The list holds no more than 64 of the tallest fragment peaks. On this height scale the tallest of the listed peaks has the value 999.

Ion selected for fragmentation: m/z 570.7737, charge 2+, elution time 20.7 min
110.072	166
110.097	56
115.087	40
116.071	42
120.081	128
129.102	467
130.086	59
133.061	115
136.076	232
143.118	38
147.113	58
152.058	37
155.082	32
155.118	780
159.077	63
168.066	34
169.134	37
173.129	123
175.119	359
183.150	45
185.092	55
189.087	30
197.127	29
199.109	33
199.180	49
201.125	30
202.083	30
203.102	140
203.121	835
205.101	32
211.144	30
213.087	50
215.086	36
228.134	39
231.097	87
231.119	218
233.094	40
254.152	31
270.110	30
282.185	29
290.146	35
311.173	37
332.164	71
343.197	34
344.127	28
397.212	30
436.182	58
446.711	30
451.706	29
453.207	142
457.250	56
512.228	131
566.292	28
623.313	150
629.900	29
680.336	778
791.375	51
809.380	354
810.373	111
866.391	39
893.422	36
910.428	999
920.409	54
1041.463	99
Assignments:
136.076 imm. Y
175.119 y1
203.102 internal-TE-CO
203.121 a2
205.101 internal-MT-CO
213.087 internal-TE-H2O
215.086 internal-MT-H2O
228.134 internal-GGI
231.097 internal-TE
231.119 b2
233.094 internal-MT
290.146 y2
332.164 b3
436.182 y3-NH3
446.711 y8-H2O++
453.207 y3
512.228 y9-H2O++
566.292 y4
623.313 y5
680.336 y6
791.375 y7-H2O
809.380 y7
910.428 y8
1041.463 y9
What it could be:
1) VMTEGGIYDR - 99%
Precursor neutral mass: 1139.533 Da; Stretches of unproven order: none

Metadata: Proteins were cut into peptides with trypsin. The instrument was Q Exactive, and the fragmentation method was HCD.